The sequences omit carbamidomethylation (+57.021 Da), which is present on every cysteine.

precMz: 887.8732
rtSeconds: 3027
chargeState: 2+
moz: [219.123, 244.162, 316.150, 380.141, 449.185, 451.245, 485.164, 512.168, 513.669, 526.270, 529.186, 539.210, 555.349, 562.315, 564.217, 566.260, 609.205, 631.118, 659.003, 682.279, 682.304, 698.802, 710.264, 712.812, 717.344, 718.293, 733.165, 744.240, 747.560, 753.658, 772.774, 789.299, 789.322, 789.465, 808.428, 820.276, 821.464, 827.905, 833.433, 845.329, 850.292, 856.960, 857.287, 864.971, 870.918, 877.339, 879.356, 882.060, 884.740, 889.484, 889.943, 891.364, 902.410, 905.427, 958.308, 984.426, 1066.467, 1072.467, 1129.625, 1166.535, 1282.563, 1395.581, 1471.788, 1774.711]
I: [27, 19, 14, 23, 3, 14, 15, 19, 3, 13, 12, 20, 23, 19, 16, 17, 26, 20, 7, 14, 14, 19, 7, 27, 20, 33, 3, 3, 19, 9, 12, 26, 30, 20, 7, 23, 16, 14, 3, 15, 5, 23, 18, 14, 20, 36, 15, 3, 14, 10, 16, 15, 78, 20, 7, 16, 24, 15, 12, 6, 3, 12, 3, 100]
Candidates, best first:
#1 YTDNDTYIADDDEPK (99%)
Mods: none | Precursor error: +5.7 ppm | Matched intensity: 31% | Cleavages seen: 7 of 14 | From protein: Putative inorganic phosphate transporter C23D3.12 (SPAC23D3.12, Q09852) | Species: Schizosaccharomyces pombe
Marked peaks:
* 244.16 = y2
* 380.14 = b3
* 609.21 = b5
* 710.26 = b6
* 718.29 = y6
* 789.32 = y7
* 879.36 = precursor-NH3++
* 902.41 = y8
* 1166.54 = y10
* 1395.58 = y12
* 1774.71 = precursor

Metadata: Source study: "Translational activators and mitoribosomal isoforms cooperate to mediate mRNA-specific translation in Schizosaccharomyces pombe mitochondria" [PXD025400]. Sample source (organism): Schizosaccharomyces pombe 927. Experimental condition: material: mitochondria; extract: anti-cMyc immunoprecipitate. The digesting enzyme was trypsin. The spectra were recorded on timsTOF Pro.